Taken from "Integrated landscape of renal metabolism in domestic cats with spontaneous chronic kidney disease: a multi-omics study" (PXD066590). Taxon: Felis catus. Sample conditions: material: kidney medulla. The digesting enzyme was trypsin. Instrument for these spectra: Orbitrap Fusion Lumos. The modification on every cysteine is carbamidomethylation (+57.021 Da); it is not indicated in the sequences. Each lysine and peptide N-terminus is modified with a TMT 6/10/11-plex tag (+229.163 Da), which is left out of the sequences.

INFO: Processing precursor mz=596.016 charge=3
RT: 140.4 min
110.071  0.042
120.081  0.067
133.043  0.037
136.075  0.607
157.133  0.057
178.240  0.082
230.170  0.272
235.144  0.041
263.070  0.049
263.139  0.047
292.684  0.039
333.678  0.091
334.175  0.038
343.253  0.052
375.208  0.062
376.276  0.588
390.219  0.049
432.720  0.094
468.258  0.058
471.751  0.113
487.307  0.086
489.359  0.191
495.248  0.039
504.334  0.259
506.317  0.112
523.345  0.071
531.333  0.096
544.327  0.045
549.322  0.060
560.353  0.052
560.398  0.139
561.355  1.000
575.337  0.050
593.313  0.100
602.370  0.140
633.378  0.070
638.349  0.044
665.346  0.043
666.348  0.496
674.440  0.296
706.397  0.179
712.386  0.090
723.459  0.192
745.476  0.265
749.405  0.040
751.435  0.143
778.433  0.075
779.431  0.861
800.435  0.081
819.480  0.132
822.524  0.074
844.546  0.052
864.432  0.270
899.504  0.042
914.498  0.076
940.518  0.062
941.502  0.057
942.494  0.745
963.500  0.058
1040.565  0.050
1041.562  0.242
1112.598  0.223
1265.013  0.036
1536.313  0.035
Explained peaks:
  133.043 imm C(cam)
  136.075 imm Y
  230.170 tag ion
  235.144 internal YV-28
  263.139 internal YV
  334.175 internal YVA
  343.253 b1
  376.276 y1
  487.307 y2-17
  504.334 y2
  506.317 b2
  544.327 y3-17
  561.355 y3
  638.349 a3
  666.348 b3
  674.440 y4
  745.476 y5
  751.435 a4
  779.431 b4
  844.546 y6
  914.498 a5
  942.494 b5
  1041.562 b6
  1112.598 b7
Candidate: LYCIYVAIGQK
Chance of being right: 99%
Alternative assignments: none close
Modifications: only the fixed ones; Chemical formula: C78[13C]8H138N16[15N]2O20S; Theoretical neutral mass: 1785.0265 Da; Matched intensity: 67%; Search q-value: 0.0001; Source protein: ATP synthase subunit alpha (ATP5F1A, A0ABI7YD11); Protein's organism: Felis catus